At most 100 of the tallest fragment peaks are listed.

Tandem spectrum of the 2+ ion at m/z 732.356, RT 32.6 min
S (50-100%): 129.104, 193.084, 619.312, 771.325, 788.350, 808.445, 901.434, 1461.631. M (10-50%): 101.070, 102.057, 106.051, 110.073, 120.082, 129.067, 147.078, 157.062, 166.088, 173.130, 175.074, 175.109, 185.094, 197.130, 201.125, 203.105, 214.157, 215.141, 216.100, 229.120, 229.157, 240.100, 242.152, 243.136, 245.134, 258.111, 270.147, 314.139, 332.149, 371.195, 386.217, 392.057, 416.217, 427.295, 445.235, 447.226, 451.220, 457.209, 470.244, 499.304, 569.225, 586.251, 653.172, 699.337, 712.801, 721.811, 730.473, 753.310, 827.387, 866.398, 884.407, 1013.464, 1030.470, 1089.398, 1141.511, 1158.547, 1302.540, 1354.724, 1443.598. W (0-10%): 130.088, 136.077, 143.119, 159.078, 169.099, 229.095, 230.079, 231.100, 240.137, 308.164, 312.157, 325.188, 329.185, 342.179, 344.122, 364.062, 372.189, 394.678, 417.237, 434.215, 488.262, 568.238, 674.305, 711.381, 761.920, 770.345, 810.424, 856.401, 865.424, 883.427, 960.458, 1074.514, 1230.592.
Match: TTEIDNNIEQISS - very high
PTMs: none | Formula: C59H98N16O27 | Calculated monoisotopic mass: 1462.6787 Da | Intensity explained: 38% | Backbone bonds with an ion: 10 of 12 | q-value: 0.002 | Source protein: Keratin, type I cytoskeletal 10 (KRT10, P13645) | Residues: 348-360 | Protein's organism: Homo sapiens | Precursor neutral mass: 1462.697 Da | Peptide ends: one end was not made by the enzyme | Residues whose order the peaks leave open: D5-N6
Peak labels: imm(E) = 102.057; y1 = 106.051; y2-H2O = 175.074; a2 = 175.109; b2-H2O = 185.094; y2 = 193.084; b2 = 203.105; b3-H2O = 314.139; int(QIS) = 329.185; b3 = 332.149; int(NNI) = 342.179; int(DNN) = 344.122; int(IEQ) = 371.195; y4-H2O = 416.217; a4 = 417.237; b4 = 445.235; int(IDNN) = 457.209; b6 = 674.305; b7-H2O = 770.345; b7-NH3 = 771.325; b7 = 788.350; b8-H2O = 883.427; b8-NH3 = 884.407; b8 = 901.434; b9-NH3 = 1013.464; b9 = 1030.470; b10-NH3 = 1141.511; b10 = 1158.547

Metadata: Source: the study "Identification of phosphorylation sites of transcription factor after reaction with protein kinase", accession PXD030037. The sample was sourced from Malus domestica. Recorded for this sample: extract: in-gel chymotrypsin digest. Proteins were digested with chymotrypsin. Note that the instrument was Q Exactive.